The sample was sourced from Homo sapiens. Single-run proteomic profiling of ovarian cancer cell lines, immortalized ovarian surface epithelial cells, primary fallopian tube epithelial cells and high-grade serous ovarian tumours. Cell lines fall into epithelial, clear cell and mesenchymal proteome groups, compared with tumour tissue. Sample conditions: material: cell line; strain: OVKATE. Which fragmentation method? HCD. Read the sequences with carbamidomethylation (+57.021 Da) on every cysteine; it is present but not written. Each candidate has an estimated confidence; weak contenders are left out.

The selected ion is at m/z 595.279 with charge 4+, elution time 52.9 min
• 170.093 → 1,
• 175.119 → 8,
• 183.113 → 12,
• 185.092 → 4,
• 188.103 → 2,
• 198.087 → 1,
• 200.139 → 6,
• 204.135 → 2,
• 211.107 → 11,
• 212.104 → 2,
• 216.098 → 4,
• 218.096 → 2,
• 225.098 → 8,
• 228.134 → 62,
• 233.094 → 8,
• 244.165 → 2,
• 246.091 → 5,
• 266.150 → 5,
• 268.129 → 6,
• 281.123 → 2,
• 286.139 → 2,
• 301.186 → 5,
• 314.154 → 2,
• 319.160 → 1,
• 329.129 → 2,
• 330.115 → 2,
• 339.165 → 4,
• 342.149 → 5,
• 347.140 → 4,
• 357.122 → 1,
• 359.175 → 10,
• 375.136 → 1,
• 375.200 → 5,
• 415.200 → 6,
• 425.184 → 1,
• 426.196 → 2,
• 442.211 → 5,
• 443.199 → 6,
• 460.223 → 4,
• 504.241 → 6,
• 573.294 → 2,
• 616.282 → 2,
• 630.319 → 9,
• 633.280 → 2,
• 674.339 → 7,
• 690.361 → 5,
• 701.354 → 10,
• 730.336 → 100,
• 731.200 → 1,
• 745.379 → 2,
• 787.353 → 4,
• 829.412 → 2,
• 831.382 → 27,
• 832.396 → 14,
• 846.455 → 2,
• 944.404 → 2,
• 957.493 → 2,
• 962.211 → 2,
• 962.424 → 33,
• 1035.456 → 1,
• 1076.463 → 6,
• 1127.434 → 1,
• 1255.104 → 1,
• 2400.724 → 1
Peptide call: (carb)-CISINMLADKLNMTPEEAER
Chance of being right: 0.90
Modified residues: carbamylation on the N-terminus | Formula: C97H164N28O35S3 | Calculated mass: 2377.1076 Da | Source protein: Eukaryotic translation initiation factor 3 subunit E (EIF3E, P60228) | Location: 350-369 | Order not fixed by the main ion series: C1-L11, A18-E19
Explained peaks:
| m/z | ion |
|---|---|
| 175.12 | y1 |
| 375.20 | y3 |
| 188.10 | y3 2+ |
| 504.24 | y4 |
| 633.28 | y5 |
| 730.34 | y6 |
| 831.38 | y7 |
| 962.42 | y8 |
| 1076.46 | y9 |
| 944.40 | y8-H2O |
| 200.14 | internal-IN-CO |
| 218.10 | internal-NM-CO |
| 228.13 | internal-IN |
| 233.09 | internal-MT |
| 246.09 | internal-NM |
| 329.13 | internal-NMT-H2O |
| 347.14 | internal-NMT |
| 359.18 | internal-INM |
| 460.22 | internal-LNMT |